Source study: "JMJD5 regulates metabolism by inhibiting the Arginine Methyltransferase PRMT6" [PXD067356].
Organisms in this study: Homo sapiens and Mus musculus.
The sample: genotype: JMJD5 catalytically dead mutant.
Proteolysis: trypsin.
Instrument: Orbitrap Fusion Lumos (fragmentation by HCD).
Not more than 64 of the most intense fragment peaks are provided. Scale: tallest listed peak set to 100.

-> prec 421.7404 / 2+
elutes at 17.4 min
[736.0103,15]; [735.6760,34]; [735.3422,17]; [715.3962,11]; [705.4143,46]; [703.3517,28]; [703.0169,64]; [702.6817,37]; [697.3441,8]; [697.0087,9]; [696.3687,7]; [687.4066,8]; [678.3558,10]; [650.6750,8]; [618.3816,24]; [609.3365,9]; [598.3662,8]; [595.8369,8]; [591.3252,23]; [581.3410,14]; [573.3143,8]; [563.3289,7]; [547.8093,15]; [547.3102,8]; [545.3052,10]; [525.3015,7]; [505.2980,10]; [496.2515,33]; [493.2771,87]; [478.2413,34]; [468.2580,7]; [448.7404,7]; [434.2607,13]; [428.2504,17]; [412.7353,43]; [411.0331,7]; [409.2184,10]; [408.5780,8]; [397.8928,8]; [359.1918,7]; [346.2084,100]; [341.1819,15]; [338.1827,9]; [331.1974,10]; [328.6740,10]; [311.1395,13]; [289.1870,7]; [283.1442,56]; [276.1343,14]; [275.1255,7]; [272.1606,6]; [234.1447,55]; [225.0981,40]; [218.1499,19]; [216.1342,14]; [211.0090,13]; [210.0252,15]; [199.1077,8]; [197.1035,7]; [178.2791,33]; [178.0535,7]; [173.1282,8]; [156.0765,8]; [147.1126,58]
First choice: HSLASISK
Probability correct: 0.99
Theoretical neutral mass: 841.4658 Da
Mass error: +0.6 ppm
Explained intensity: 38%
Identified fragments:
[736.0103,15] ?; [735.6760,34] ?; [735.3422,17] ?; [715.3962,11] ?; [705.4143,46] y7; [703.3517,28] ?; [703.0169,64] ?; [702.6817,37] ?; [697.3441,8] ?; [697.0087,9] ?; [696.3687,7] b7; [687.4066,8] y7-H2O; [678.3558,10] b7-H2O; [650.6750,8] ?; [618.3816,24] y6; [609.3365,9] b6; [598.3662,8] ?; [595.8369,8] ?; [591.3252,23] b6-H2O; [581.3410,14] a6; [573.3143,8] ?; [563.3289,7] ?; [547.8093,15] ?; [547.3102,8] ?; [545.3052,10] ?; [525.3015,7] ?; [505.2980,10] y5; [496.2515,33] b5; [493.2771,87] ?; [478.2413,34] b5-H2O; [468.2580,7] a5; [448.7404,7] ?; [434.2607,13] y4; [428.2504,17] ?; [412.7353,43] precursor-H2O^2; [411.0331,7] ?; [409.2184,10] b4; [408.5780,8] ?; [397.8928,8] ?; [359.1918,7] SLAS internal; [346.2084,100] ?; [341.1819,15] ?; [338.1827,9] b3; [331.1974,10] ?; [328.6740,10] ?; [311.1395,13] ?; [289.1870,7] ?; [283.1442,56] ?; [276.1343,14] ?; [275.1255,7] ?; [272.1606,6] SLA internal; [234.1447,55] y2; [225.0981,40] b2; [218.1499,19] ?; [216.1342,14] y2-H2O; [211.0090,13] ?; [210.0252,15] ?; [199.1077,8] ?; [197.1035,7] a2; [178.2791,33] ?; [178.0535,7] ?; [173.1282,8] ?; [156.0765,8] ?; [147.1126,58] y1